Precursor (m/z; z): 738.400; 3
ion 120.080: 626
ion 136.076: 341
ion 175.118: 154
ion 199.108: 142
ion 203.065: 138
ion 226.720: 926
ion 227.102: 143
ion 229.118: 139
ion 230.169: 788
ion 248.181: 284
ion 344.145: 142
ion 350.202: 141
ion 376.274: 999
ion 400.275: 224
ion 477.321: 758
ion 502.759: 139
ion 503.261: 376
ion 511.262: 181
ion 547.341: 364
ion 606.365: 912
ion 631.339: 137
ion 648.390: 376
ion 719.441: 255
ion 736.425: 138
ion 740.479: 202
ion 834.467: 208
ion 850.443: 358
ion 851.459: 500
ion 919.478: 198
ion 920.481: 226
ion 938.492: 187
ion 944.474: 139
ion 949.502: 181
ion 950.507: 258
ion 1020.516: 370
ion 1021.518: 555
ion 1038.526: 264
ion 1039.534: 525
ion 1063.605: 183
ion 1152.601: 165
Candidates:
1) [TMT6plex]-GLFTSDSTLLDDIETK[TMT6plex], probability 0.99
Modified residues: a TMT 6/10/11-plex tag on the N-terminus and a TMT 6/10/11-plex tag on K16
Explained intensity: 56%
Observed mass: 2212.178 Da
Residues whose order the peaks leave open: G1-L2, S5-D6, S7-T8
Ion assignments: 120.080 F immonium, 203.065 SD internal, 229.118 LD internal, 230.169 whole tag, 344.145 LDD internal, 376.274 y1, 400.275 b2, 477.321 y2, 547.341 b3, 606.365 y3, 648.390 b4, 719.441 y4, 834.467 y5, 850.443 b6, 919.478 b7-H2O, 920.481 b7-H2O 13C, 949.502 y6, 1020.516 b8-H2O, 1038.526 b8

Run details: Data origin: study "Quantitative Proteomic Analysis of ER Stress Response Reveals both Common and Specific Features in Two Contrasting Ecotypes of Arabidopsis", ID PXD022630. The sample is from Arabidopsis thaliana. Sample details: material: whole seedlings. Cleaved with trypsin. Instrument and fragmentation method: Q Exactive, HCD.